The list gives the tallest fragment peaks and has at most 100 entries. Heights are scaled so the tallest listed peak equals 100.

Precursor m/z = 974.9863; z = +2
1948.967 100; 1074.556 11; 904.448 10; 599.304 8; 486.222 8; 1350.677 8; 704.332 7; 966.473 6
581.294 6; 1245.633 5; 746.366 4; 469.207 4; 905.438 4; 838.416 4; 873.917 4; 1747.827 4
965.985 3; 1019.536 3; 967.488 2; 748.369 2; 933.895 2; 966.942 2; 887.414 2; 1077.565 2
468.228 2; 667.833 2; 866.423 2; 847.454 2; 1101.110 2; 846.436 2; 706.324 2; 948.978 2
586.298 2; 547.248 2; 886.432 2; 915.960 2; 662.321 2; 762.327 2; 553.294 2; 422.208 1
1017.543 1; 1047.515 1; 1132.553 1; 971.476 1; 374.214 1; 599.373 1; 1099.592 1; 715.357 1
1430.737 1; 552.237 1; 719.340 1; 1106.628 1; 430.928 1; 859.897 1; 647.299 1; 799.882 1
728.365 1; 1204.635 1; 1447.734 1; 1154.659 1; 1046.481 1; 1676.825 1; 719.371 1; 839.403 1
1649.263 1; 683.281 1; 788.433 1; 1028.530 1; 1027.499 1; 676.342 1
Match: EQIDIFEGIK(lac)DSQAQR (fairly high)
Molecular formula: C83H133N23O31 | Monoisotopic mass: 1947.9538 Da | Matched intensity: 68% | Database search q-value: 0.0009 | Measured neutral mass: 1947.958 Da | Residues the ladder does not order: E1-Q2, I3-D4, D11-Q13, A14-R16
Interpreted peaks: 374.214 is y3+, 486.222 is b4+, 581.294 is b5-H2O+, 599.304 is b5+, 704.332 is y6+, 728.365 is b6-H2O+, 746.366 is b6+, 846.436 is y14++, 886.432 is y7-H2O+, 887.414 is y7-NH3+, 904.448 is y7+, 965.985 is precursor-H2O++, 966.473 is precursor-NH3++, 1017.543 is y8+, 1027.499 is b9-H2O+, 1074.556 is y9+, 1245.633 is b10+, 1350.677 is y11+, 1948.967 is precursor+

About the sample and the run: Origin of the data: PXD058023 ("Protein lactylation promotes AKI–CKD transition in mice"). The specimen is from Mus musculus. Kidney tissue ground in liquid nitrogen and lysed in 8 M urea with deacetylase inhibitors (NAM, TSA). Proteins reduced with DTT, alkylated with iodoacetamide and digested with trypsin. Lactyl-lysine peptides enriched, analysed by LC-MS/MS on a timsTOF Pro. Experimental condition: material: kidney. Proteins were subjected to digestion with trypsin. Instrument used: timsTOF Pro. Multiply charged fragments may be listed at their singly charged m/z, since the data were charge-deconvoluted.